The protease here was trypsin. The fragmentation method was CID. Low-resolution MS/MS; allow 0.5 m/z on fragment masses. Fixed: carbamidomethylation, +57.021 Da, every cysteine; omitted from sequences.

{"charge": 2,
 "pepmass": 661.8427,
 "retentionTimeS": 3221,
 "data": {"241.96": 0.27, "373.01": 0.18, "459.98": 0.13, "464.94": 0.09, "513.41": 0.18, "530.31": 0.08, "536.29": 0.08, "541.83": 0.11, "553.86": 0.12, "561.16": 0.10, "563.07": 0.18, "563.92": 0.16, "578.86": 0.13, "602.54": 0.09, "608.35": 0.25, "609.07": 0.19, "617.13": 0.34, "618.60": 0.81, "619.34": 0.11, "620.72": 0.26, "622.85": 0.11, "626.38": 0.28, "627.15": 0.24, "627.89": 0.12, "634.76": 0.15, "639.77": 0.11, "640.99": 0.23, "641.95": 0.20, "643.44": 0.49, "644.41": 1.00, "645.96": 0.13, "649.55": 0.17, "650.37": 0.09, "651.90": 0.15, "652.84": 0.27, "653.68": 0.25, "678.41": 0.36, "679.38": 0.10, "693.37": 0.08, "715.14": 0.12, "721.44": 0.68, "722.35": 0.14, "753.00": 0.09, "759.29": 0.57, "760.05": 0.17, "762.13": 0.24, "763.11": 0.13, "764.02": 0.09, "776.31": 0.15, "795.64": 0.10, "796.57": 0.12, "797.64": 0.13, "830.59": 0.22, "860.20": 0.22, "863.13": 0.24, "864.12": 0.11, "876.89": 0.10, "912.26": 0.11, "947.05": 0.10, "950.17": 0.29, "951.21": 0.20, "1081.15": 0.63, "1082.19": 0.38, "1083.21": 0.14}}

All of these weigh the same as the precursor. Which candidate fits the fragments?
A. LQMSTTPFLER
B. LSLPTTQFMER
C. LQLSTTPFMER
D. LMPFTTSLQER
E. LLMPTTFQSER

A
In terms of matched b and y ions, the counts are 10 for A, 1 for B, 4 for C, 0 for D and 0 for E.

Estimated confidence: high
Fragment assignments: 241.96 is b2; 373.01 is b3; 459.98 is b4; 561.16 is b5; 652.84 is precursor-H2O++; 759.29 is b7; 762.13 is y6; 763.11 is y6 isotope; 863.13 is y7; 864.12 is y7 isotope; 950.17 is y8; 951.21 is y8 isotope; 1081.15 is y9; 1082.19 is y9 isotope